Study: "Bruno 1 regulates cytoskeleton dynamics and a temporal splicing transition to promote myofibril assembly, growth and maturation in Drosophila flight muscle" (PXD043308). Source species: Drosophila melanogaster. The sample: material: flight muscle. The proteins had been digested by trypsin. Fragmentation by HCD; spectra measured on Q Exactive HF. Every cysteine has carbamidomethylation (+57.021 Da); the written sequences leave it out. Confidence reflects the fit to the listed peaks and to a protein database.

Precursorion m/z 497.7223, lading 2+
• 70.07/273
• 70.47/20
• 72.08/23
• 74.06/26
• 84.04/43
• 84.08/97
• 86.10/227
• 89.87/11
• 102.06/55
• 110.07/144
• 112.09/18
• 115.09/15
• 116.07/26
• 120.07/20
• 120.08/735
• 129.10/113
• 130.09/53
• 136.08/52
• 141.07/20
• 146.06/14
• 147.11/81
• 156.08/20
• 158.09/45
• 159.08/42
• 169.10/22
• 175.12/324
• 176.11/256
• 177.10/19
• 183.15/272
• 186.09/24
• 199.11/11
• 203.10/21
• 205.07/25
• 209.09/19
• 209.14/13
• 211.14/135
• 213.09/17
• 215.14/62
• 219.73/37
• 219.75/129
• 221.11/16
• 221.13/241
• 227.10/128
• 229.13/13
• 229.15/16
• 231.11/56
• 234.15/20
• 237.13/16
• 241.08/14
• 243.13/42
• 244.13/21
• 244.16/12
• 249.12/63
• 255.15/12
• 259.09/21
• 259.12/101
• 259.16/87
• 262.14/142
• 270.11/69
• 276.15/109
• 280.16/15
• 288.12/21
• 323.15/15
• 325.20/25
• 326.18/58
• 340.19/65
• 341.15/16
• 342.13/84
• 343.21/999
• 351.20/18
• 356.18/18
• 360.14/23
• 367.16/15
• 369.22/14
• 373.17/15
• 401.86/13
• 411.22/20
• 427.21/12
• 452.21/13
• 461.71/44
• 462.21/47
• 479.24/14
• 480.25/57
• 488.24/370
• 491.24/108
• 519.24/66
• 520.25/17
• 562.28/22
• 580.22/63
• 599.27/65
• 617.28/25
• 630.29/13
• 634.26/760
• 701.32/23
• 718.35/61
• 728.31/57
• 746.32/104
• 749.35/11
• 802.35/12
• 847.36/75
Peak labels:
147.11 y1
262.14 y2
488.24 y4
617.28 y5
746.32 y6
847.36 y7
249.12 b2
129.10 y1-18
130.09 y1-17
244.13 y2-18
373.17 y3-18
599.27 y5-18
728.31 y6-18
231.11 b2-18
221.13 a2
342.13 int PED
70.07 immonium P
74.06 immonium T
84.04 immonium E-18
84.08 immonium K-17
102.06 immonium E
120.08 immonium F
Putative IDs:
* FTEEPEDK	0.99
Elemental formula: C43H63N9O18 | Calculated mass: 993.4291 Da | Error: +0.9 ppm | Intensity explained: 34% | Bonds covered: 6 of 7 | From protein: Muscle-specific protein 300 kDa, isoform G (Msp300, M9MRJ4)